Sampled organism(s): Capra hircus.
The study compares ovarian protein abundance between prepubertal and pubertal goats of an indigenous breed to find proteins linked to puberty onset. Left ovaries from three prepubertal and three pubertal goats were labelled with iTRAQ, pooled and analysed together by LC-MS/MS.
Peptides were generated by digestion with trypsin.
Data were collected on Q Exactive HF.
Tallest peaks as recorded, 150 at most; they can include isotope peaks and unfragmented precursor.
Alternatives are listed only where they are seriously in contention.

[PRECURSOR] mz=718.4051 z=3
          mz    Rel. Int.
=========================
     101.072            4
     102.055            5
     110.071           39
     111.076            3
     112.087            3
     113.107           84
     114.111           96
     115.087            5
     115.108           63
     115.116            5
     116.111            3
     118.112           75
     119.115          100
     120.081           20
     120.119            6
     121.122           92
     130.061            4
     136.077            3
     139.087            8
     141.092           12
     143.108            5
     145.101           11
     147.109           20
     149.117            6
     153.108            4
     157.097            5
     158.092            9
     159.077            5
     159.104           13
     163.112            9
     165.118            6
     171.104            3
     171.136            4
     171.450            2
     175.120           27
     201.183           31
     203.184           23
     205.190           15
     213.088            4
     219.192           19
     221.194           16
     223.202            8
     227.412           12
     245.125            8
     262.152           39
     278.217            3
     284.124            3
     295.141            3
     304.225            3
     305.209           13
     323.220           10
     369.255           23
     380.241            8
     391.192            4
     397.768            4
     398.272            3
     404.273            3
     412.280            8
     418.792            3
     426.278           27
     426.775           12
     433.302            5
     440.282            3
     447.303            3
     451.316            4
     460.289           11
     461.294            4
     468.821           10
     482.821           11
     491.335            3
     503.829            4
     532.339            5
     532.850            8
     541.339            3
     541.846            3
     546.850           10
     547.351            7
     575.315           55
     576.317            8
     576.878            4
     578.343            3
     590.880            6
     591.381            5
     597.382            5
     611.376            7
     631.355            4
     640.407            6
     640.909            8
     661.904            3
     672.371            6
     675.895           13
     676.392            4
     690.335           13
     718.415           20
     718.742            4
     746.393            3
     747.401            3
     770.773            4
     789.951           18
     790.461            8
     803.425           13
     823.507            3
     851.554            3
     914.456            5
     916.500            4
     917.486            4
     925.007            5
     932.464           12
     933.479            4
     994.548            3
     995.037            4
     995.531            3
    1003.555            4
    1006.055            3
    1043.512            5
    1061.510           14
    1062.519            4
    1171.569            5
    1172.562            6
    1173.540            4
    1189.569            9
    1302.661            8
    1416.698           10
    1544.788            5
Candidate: [iTRAQ8plex]-K[iTRAQ8plex]NLQEEIDALESR
Reliability: very high
Modifications: an iTRAQ 8-plex tag on the N-terminus and an iTRAQ 8-plex tag on K1
Calculated mass: 2152.1949 Da
Mass error: -0.7 ppm
Backbone bonds with an ion: 11 of 12
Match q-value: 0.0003
Ion assignments:
reporter ion 119.115
reporter ion 114.111
reporter ion 121.122
reporter ion 113.107
reporter ion 118.112
reporter ion 115.108
y5+ 575.315
y2+ 262.152
y1+ 175.120
b2++ 426.278
b1++ 369.255
b8++ 789.951
y9+ 1061.510
y7+ 803.425
y6+ 690.335
b6++ 675.895
y8+ 932.464
b3++ 482.821
y12+ 1416.698
b4++ 546.850
y1-NH3+ 158.092
y10+ 1189.569
y11+ 1302.661
y5+ isotope 576.317
y2-NH3+ 245.125
b5++ 611.376
b4++ isotope 547.351
reporter ion 120.119
y10-NH3+ 1172.562
y10-H2O+ 1171.569
y9-H2O+ 1043.512
reporter ion 115.116
imm. E 102.055
y8-H2O+ 914.456
y3+ 391.192
y9+ isotope 1062.519
imm. Q 101.072
b6++ isotope 676.392
reporter ion 116.111
imm. R-NH3 112.087
b2+ 851.554